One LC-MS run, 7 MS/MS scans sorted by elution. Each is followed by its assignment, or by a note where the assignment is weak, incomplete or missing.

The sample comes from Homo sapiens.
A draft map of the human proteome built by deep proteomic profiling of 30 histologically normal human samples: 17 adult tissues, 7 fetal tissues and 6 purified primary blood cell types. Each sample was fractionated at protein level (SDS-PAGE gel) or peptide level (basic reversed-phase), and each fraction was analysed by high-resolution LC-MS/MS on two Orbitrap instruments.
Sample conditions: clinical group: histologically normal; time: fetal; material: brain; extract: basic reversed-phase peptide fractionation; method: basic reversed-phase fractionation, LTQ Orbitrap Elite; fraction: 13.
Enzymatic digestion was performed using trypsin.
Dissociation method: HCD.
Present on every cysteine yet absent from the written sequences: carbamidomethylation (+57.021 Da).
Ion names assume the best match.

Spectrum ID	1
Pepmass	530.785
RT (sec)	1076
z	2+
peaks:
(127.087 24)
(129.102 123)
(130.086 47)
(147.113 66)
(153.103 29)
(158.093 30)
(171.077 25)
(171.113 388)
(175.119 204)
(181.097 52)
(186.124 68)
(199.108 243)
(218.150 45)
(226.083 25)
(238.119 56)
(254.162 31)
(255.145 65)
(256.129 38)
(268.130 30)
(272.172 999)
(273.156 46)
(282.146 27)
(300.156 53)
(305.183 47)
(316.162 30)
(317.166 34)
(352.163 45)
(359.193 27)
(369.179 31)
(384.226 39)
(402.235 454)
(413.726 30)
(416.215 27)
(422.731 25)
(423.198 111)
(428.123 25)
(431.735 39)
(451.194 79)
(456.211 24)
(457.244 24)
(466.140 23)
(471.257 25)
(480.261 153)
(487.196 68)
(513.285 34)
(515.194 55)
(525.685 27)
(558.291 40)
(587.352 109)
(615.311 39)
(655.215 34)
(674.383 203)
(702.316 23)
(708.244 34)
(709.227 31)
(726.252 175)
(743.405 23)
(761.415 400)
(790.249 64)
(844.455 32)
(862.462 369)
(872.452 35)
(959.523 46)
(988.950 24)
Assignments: 129.102 -> y1-H2O | 130.086 -> y1-NH3 | 147.113 -> y1 | 171.113 -> a2 | 181.097 -> b2-H2O | 186.124 -> int(GK) | 199.108 -> b2 | 218.150 -> y2 | 238.119 -> int(PSA-H2O) | 255.145 -> int(SGK-H2O) | 256.129 -> int(PSA) | 273.156 -> int(SGK) | 282.146 -> b3-H2O | 300.156 -> b3 | 305.183 -> y3 | 369.179 -> b4-H2O | 384.226 -> y4-H2O | 402.235 -> y4 | 422.731 -> y9-H2O++ | 431.735 -> y9++ | 456.211 -> b5-H2O | 471.257 -> y10-H2O++ | 480.261 -> y10++ | 558.291 -> int(PTSSGK) | 587.352 -> y6 | 674.383 -> y7 | 743.405 -> y8-H2O | 761.415 -> y8 | 844.455 -> y9-H2O | 862.462 -> y9 | 959.523 -> y10
What it could be:
1. TPTSSGKPSAK, firm, 99%
Calculated monoisotopic mass: 1059.5560 Da | Matched intensity: 58% | Protein match: DNA topoisomerase 2-beta (TOP2B, Q02880)

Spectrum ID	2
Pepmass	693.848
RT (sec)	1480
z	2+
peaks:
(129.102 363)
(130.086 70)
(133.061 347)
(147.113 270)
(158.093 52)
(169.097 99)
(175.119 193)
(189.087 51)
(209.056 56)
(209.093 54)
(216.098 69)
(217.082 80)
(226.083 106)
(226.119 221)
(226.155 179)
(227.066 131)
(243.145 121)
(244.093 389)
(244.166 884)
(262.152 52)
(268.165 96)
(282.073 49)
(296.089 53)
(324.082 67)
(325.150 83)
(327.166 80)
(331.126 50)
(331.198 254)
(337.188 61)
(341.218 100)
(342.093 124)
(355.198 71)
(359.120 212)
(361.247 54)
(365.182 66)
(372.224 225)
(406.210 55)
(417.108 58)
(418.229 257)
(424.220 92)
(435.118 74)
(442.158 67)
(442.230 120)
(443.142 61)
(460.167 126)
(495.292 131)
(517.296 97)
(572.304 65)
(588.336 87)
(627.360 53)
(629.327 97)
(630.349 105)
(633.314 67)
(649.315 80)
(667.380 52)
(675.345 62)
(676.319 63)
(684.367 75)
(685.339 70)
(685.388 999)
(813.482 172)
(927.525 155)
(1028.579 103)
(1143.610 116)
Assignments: 129.102 -> y1-H2O | 130.086 -> y1-NH3 | 147.113 -> y1 | 169.097 -> int(PA) | 189.087 -> int(DT-CO) | 216.098 -> a2 | 217.082 -> int(DT) | 226.083 -> b2-H2O | 226.155 -> y2-H2O | 227.066 -> b2-NH3 | 243.145 -> int(NK) | 244.093 -> b2 | 244.166 -> y2 | 268.165 -> int(PAV) | 331.126 -> a3 | 331.198 -> y3 | 342.093 -> b3-NH3 | 355.198 -> int(PAVS) | 359.120 -> b3 | 418.229 -> y4 | 442.158 -> b4-H2O | 442.230 -> int(PAVSS) | 443.142 -> b4-NH3 | 460.167 -> b4 | 517.296 -> y5 | 572.304 -> y11++ | 588.336 -> y6 | 667.380 -> y7-H2O | 685.339 -> precursor-NH3++ | 685.388 -> y7 | 813.482 -> y8 | 927.525 -> y9 | 1028.579 -> y10 | 1143.610 -> y11
What it could be:
1. DQDTNKPAVSSPK, firm, 99%
Calculated monoisotopic mass: 1385.6787 Da | Matched intensity: 69% | Protein match: Microtubule-associated tumor suppressor candidate 2 (MTUS2, Q5JR59)

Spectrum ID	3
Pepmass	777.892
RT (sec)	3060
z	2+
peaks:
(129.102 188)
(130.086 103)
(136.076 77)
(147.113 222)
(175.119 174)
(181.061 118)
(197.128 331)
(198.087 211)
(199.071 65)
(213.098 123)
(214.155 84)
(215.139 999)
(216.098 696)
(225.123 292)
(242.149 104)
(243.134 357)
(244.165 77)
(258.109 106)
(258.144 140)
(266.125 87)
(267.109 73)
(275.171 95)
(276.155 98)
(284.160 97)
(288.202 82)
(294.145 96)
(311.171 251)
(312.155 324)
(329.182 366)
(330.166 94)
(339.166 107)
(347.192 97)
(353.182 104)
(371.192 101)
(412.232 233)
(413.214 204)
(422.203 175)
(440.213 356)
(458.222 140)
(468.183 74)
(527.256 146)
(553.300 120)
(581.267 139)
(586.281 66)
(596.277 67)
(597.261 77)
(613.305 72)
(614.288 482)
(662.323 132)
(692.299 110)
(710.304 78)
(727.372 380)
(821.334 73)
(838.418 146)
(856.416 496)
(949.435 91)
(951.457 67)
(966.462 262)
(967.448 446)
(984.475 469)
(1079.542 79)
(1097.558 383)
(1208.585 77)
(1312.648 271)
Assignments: 129.102 -> y1-H2O | 130.086 -> y1-NH3 | 147.113 -> y1 | 198.087 -> int(SQ-H2O) | 214.155 -> int(QL-CO) | 215.139 -> a2 | 216.098 -> int(SQ) | 225.123 -> b2-H2O | 242.149 -> int(QL) | 243.134 -> b2 | 258.109 -> int(QE) | 258.144 -> y2-H2O | 267.109 -> int(HQ[Deamidated]) | 276.155 -> y2 | 311.171 -> int(LSQ-H2O) | 312.155 -> b3-H2O | 329.182 -> int(LSQ) | 330.166 -> b3 | 353.182 -> int(LQE-H2O) | 371.192 -> int(LQE) | 413.214 -> y3 | 440.213 -> b4-H2O | 458.222 -> b4 | 468.183 -> int(SNHQ[Deamidated]) | 527.256 -> y4 | 553.300 -> b5-H2O | 596.277 -> y5-H2O | 597.261 -> y5-NH3 | 614.288 -> y5 | 727.372 -> y6 | 856.416 -> y7 | 966.462 -> y8-H2O | 967.448 -> y8-NH3 | 984.475 -> y8 | 1079.542 -> y9-H2O | 1097.558 -> y9 | 1208.585 -> y10-NH3 | 1312.648 -> y11
What it could be:
1. ELSQLQELSNHQ[Deamidated]K, fair, 75%
2. ELSQLQELSN[Deamidated]HQK, speculative, 25%
Protein match: Kinesin heavy chain isoform 5C (KIF5C, O60282)

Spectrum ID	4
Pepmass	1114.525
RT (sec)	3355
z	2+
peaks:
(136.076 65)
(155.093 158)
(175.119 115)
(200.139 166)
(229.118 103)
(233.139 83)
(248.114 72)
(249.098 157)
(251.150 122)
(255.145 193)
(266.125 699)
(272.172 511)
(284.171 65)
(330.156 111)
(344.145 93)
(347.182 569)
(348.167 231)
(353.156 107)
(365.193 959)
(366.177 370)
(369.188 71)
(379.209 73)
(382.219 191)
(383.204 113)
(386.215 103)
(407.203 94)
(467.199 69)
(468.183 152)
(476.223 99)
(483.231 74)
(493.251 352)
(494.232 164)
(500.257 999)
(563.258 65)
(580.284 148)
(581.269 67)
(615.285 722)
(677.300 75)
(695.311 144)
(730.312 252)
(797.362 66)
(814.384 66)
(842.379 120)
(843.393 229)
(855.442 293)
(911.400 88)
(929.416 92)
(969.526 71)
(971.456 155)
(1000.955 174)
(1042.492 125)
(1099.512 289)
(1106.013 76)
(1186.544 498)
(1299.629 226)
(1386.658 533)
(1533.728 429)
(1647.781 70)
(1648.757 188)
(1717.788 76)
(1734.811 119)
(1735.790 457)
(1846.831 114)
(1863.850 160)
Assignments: 175.119 -> y1 | 200.139 -> a2 | 229.118 -> int(ID) | 251.150 -> int(LH) | 255.145 -> y2-NH3 | 266.125 -> int(HQ) | 272.172 -> y2 | 344.145 -> int(IDD) | 347.182 -> b3-H2O | 348.167 -> b3-NH3 | 353.156 -> int(HQS) | 365.193 -> b3 | 369.188 -> y3-NH3 | 379.209 -> int(LHQ) | 386.215 -> y3 | 468.183 -> int(HQSN[Deamidated]) | 476.223 -> b4-NH3 | 483.231 -> y4-NH3 | 493.251 -> b4 | 500.257 -> y4 | 563.258 -> b5-NH3 | 580.284 -> b5 | 615.285 -> y5 | 677.300 -> b6-H2O | 695.311 -> b6 | 730.312 -> y6 | 814.384 -> a7 | 842.379 -> b7 | 843.393 -> y7 | 911.400 -> b8-H2O | 929.416 -> b8 | 971.456 -> y8 | 1000.955 -> y18++ | 1042.492 -> b9 | 1099.512 -> y10 | 1106.013 -> precursor-NH3++ | 1186.544 -> b11 | 1299.629 -> y12 | 1386.658 -> y13 | 1533.728 -> y14 | 1648.757 -> y15 | 1717.788 -> y16-H2O | 1735.790 -> y16 | 1846.831 -> y17-NH3 | 1863.850 -> y17
What it could be:
1. NLHQSN[Deamidated]FSLSGAQIDDNNPR, firm, 99%
Calculated monoisotopic mass: 2227.0254 Da | Matched intensity: 82% | Protein match: Dihydropyrimidinase-related protein 1 (CRMP1, Q14194)

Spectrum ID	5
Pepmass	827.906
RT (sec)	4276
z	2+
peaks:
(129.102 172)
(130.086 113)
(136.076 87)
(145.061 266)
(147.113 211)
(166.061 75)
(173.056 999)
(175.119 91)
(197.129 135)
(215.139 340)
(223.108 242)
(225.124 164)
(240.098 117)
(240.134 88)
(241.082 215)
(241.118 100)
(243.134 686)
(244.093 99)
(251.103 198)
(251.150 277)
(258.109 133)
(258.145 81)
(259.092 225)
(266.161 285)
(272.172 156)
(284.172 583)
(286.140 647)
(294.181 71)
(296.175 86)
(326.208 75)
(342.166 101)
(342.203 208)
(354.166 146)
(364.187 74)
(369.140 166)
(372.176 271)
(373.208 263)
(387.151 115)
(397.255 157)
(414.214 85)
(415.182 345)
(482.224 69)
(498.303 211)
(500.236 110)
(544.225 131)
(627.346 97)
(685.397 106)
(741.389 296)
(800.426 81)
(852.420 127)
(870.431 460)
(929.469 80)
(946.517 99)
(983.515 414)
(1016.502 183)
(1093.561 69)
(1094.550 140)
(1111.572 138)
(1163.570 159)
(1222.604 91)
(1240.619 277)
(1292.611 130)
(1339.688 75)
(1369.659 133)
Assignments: 129.102 -> y1-H2O | 130.086 -> y1-NH3 | 145.061 -> a1 | 147.113 -> y1 | 173.056 -> b1 | 197.129 -> int(TL-H2O) | 215.139 -> int(TL) | 225.124 -> int(LE-H2O) | 240.098 -> int(EQ-H2O) | 241.082 -> int(EE-H2O) | 243.134 -> int(LE) | 244.093 -> int(EN) | 251.150 -> int(LH) | 258.109 -> int(EQ) | 258.145 -> a2 | 259.092 -> int(EE) | 266.161 -> y2-H2O | 284.172 -> y2 | 286.140 -> b2 | 354.166 -> int(LEE-H2O) | 369.140 -> int(EEQ-H2O) | 372.176 -> int(LEE) | 387.151 -> int(EEQ) | 397.255 -> y3 | 415.182 -> b3 | 498.303 -> y4 | 500.236 -> int(LEEQ) | 544.225 -> b4 | 627.346 -> y5 | 741.389 -> y6 | 852.420 -> y7-H2O | 870.431 -> y7 | 983.515 -> y8 | 1093.561 -> y9-H2O | 1094.550 -> y9-NH3 | 1111.572 -> y9 | 1222.604 -> y10-H2O | 1240.619 -> y10 | 1369.659 -> y11
What it could be:
1. [Carbamyl]-ELEEQLENETLHK, firm, 99%
Calculated monoisotopic mass: 1653.7846 Da | Matched intensity: 76% | Protein match: Shootin-1 (SHTN1, A0MZ66)

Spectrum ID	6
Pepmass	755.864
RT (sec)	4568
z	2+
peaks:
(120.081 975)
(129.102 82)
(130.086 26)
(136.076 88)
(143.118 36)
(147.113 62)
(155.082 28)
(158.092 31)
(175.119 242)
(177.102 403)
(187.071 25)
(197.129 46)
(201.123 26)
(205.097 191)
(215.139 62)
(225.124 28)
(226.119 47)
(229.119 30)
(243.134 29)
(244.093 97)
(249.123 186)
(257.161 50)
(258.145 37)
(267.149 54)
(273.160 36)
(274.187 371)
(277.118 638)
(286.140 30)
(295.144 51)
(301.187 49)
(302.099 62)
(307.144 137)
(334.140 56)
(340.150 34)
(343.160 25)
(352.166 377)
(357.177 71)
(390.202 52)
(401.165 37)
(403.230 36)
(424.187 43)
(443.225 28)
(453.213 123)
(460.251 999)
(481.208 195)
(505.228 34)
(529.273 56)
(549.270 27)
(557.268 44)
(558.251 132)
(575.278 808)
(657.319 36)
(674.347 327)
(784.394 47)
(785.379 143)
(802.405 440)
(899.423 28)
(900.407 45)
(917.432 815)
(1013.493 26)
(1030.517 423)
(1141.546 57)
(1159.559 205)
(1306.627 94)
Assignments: 120.081 -> immonium F | 158.092 -> y1-NH3 | 175.119 -> y1 | 177.102 -> a2 | 187.071 -> int(GE) | 201.123 -> int(ID-CO) | 205.097 -> b2 | 215.139 -> int(EI-CO) | 225.124 -> int(EI-H2O) | 229.119 -> int(ID) | 243.134 -> int(EI) | 244.093 -> int(DQ) | 249.123 -> int(FE-CO) | 257.161 -> y2-NH3 | 267.149 -> int(FF-CO) | 274.187 -> y2 | 277.118 -> int(FE) | 286.140 -> int(GEV) | 295.144 -> int(FF) | 302.099 -> int(N[Deamidated]GE) | 343.160 -> int(DQV) | 352.166 -> b3 | 357.177 -> int(IDQ) | 390.202 -> int(FEI) | 401.165 -> int(VN[Deamidated]GE) | 403.230 -> y3 | 424.187 -> int(FFE) | 443.225 -> y4-NH3 | 453.213 -> a4 | 460.251 -> y4 | 481.208 -> b4 | 505.228 -> int(FEID) | 557.268 -> y5-H2O | 558.251 -> y5-NH3 | 575.278 -> y5 | 657.319 -> y6-NH3 | 674.347 -> y6 | 784.394 -> y7-H2O | 785.379 -> y7-NH3 | 802.405 -> y7 | 899.423 -> y8-H2O | 900.407 -> y8-NH3 | 917.432 -> y8 | 1013.493 -> y9-NH3 | 1030.517 -> y9 | 1141.546 -> y10-H2O | 1159.559 -> y10 | 1306.627 -> y11
What it could be:
1. GFFEIDQVN[Deamidated]GEVR, firm, 99%
Calculated monoisotopic mass: 1509.7100 Da | Matched intensity: 92% | Protein match: Protocadherin-19 (PCDH19, Q8TAB3)

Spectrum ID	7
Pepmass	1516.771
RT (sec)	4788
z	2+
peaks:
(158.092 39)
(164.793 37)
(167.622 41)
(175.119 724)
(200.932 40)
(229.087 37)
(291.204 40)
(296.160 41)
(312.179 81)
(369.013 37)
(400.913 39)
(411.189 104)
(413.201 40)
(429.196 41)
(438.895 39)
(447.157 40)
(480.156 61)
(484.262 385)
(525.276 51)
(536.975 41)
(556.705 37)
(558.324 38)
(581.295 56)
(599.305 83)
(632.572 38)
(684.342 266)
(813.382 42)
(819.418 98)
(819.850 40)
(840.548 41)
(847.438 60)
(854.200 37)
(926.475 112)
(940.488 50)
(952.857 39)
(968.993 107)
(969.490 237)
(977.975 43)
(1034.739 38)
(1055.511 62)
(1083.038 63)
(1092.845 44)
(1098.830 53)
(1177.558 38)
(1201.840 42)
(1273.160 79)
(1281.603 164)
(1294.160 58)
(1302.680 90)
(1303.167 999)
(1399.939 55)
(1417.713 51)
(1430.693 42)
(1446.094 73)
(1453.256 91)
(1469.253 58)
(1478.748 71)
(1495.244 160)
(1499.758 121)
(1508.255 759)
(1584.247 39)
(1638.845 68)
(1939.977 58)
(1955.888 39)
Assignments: 158.092 -> y1-NH3 | 175.119 -> y1 | 296.160 -> b3-H2O | 312.179 -> y2 | 411.189 -> b4-H2O | 429.196 -> b4 | 484.262 -> y4 | 581.295 -> b6-H2O | 599.305 -> b6 | 684.342 -> y6 | 813.382 -> y7 | 819.418 -> y14++ | 926.475 -> y8 | 940.488 -> y16++ | 968.993 -> y17++ | 969.490 -> y17++ 13C | 1055.511 -> y9 | 1281.603 -> y11 | 1294.160 -> y24-NH3++ | 1302.680 -> y24++ | 1508.255 -> precursor-NH3++
What it could be:
1. EALDLGITGPEGIEISRPEELEAEATHR, good, 90%
Calculated monoisotopic mass: 3031.5098 Da | Matched intensity: 53% | Protein match: Dihydropyrimidinase-related protein 5 (DPYSL5, Q9BPU6)